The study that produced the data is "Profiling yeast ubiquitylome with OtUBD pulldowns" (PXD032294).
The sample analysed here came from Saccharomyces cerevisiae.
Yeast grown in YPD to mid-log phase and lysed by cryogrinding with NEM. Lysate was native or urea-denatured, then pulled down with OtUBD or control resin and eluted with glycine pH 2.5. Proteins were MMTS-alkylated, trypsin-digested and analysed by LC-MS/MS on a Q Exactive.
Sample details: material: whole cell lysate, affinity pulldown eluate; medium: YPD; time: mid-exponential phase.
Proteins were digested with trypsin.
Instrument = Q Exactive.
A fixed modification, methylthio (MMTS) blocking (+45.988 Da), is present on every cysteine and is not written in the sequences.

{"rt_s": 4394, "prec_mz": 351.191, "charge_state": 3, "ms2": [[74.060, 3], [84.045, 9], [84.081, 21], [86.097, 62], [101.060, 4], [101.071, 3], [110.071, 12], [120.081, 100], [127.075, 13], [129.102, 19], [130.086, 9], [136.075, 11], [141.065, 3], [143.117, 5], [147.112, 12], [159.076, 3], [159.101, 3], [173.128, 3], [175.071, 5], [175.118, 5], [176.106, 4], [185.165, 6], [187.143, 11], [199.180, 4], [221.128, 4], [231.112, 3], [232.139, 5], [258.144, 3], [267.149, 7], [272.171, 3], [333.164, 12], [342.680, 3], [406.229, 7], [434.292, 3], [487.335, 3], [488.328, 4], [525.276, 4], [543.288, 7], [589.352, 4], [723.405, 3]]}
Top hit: FFTLHTGTK [90%]
PTMs: none
Matched intensity: 66%
Cleavages seen: 3 of 8
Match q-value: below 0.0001
From protein: Ubiquitin carboxyl-terminal hydrolase 7 (UBP7, P40453)
Stretches of unproven order: F1-L4, T6-T8
Marked peaks: y1 at 147.112, y1(2+) at 74.060, y4 at 406.229, y5 at 543.288, y1-H2O at 129.102, y1-NH3 at 130.086, y5-H2O at 525.276, a2 at 267.149, int TG-H2O at 141.065, int TG at 159.076, imm K-NH3 at 84.081, imm L/I at 86.097, imm H at 110.071, imm F at 120.081